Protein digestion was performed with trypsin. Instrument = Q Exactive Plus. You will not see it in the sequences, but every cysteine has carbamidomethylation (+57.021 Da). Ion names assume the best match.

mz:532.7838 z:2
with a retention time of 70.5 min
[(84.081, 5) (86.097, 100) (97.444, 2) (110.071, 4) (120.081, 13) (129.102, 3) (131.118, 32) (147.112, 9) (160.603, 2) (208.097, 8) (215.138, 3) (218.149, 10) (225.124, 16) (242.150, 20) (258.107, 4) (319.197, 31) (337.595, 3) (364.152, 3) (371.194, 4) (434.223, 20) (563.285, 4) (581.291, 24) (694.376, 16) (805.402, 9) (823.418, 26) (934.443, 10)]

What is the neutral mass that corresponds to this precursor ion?
1063.553 Da = 2 × (m/z − 1.00728).

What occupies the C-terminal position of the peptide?
Lysine (K).

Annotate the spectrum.
147.11 [y1], 218.15 [y2], 319.20 [y3], 434.22 [y4], 581.29 [y5], 694.38 [y6], 823.42 [y7], 242.15 [b2], 371.19 [b3], 129.10 [y1-18], 563.29 [y5-18], 805.40 [y7-18], 934.44 [y8-17], 225.12 [b2-17], 258.11 [internal-QE], 364.15 [internal-FN[Deamidated]T], 84.08 [imm. K-17], 86.10 [imm. L/I], 120.08 [imm. F]

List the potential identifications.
{"LQEIFN[Deamidated]TAK": "near certain, 99%"}

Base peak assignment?
m/z 86.097 is labelled imm. L/I, which refers to the immonium ion of leucine or isoleucine.

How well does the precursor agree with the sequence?
Calculated m/z: 532.7848; error: -1.8 ppm.